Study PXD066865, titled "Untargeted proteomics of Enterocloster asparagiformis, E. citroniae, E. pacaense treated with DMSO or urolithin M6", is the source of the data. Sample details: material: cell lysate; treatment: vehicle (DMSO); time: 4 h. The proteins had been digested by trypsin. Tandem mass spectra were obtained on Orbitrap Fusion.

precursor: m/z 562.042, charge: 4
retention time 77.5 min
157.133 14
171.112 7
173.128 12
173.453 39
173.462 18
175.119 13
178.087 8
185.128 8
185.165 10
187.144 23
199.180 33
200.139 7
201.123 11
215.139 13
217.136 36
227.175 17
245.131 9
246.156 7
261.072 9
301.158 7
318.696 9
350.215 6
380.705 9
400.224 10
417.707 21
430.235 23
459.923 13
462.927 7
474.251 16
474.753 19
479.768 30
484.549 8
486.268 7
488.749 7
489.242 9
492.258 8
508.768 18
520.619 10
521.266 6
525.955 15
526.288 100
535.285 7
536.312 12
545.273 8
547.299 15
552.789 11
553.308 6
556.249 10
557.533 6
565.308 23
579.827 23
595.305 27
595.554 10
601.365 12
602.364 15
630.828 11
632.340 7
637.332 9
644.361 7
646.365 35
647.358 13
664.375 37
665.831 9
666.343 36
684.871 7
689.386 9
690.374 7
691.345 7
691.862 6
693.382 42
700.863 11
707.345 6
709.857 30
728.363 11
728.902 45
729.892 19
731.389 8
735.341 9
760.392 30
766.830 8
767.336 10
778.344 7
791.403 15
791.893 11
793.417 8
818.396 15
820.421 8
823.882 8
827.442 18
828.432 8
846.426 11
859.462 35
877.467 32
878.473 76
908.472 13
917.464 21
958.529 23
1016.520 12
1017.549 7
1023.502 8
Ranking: not identified